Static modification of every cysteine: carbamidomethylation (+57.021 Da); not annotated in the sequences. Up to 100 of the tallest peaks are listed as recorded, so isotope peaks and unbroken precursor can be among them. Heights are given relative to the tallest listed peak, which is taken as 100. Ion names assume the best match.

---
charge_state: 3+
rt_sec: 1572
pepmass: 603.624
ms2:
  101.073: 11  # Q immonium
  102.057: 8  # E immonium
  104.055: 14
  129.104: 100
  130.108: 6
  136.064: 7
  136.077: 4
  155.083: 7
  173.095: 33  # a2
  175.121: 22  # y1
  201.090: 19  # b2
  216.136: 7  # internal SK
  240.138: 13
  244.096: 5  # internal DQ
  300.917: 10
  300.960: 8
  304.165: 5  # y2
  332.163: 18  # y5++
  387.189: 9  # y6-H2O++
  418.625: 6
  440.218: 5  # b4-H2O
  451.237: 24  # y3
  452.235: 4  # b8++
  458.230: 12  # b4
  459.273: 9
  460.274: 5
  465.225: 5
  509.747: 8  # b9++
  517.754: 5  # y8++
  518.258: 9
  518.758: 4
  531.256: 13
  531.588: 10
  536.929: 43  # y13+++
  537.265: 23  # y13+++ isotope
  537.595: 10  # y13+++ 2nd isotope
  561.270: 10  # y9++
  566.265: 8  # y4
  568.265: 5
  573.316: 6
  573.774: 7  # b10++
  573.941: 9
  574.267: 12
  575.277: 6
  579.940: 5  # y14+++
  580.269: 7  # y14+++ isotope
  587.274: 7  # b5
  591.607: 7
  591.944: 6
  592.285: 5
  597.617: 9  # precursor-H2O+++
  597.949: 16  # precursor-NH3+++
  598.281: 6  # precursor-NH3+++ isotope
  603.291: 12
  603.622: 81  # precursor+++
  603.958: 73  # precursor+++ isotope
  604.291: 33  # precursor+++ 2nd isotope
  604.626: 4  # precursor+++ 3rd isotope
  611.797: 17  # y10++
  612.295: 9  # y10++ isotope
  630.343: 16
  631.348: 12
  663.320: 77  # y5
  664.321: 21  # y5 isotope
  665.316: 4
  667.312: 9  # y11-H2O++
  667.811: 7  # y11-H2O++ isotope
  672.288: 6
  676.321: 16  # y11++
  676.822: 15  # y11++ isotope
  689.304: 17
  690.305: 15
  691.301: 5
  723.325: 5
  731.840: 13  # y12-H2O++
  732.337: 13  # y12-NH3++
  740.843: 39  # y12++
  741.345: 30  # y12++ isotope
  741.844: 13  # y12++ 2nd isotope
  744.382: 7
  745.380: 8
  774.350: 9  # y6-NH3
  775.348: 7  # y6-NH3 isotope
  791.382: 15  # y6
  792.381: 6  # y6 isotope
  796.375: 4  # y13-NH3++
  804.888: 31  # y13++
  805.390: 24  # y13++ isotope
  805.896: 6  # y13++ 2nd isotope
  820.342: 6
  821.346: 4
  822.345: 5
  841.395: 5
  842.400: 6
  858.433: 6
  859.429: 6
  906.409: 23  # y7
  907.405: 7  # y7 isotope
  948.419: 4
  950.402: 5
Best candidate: AEKEETSKDQPDFER [very high]
Formula: C75H117N21O31
Bonds covered: 14 of 14
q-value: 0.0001
Measured neutral mass: 1807.850 Da
Likely interfering peptide: KGEMQDMQNNGNGQVR (3+, m/z 602.62): y4 = 459.27 | y5 = 573.32 | y6 = 630.34 | b6 = 689.30 | y7 = 744.38 | b7 = 820.34 | y8 = 858.43

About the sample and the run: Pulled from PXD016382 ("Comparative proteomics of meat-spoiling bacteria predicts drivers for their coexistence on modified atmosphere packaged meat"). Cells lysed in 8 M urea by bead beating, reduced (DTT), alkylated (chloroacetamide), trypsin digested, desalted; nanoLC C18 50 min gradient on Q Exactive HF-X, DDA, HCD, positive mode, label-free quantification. The sample: material: bacterial cells; medium: meat simulation medium; time: exponential growth phase. For digestion, trypsin was used. Setup: Q Exactive HF-X, HCD.